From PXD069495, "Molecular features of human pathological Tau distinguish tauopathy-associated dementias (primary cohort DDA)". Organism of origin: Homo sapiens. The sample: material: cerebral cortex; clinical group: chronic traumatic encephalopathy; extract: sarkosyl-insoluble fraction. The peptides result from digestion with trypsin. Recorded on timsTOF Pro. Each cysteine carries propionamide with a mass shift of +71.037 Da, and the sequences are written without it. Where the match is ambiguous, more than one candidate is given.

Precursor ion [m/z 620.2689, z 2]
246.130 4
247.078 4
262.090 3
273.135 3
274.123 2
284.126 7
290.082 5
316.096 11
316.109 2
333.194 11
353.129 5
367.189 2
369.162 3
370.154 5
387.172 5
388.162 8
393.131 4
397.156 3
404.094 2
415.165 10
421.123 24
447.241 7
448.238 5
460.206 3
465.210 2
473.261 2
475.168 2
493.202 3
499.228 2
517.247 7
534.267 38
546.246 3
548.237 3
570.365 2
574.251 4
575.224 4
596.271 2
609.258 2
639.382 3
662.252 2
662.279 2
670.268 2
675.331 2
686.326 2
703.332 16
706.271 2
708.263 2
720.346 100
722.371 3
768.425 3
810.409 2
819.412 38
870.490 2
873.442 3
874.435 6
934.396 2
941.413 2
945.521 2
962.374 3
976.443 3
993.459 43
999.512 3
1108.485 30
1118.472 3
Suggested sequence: MDCVWSNWK [firm, 99%]
Mods: only the fixed ones
Precursor mass error: +1.6 ppm
Share of listed intensity explained: 70%
From protein: Isoform RTN1-C of Reticulon-1 (RTN1, Q16799-3)
Peak annotations:
333.19,y2
447.24,y3
534.27,y4
720.35,y5
819.41,y6
993.46,y7
1108.49,y8
247.08,b2
421.12,b3
706.27,b5
517.25,y4-17
703.33,y5-17
976.44,y7-17
393.13,a3
274.12,internal CV
290.08,internal DC
370.15,internal WSN-18
388.16,internal WSN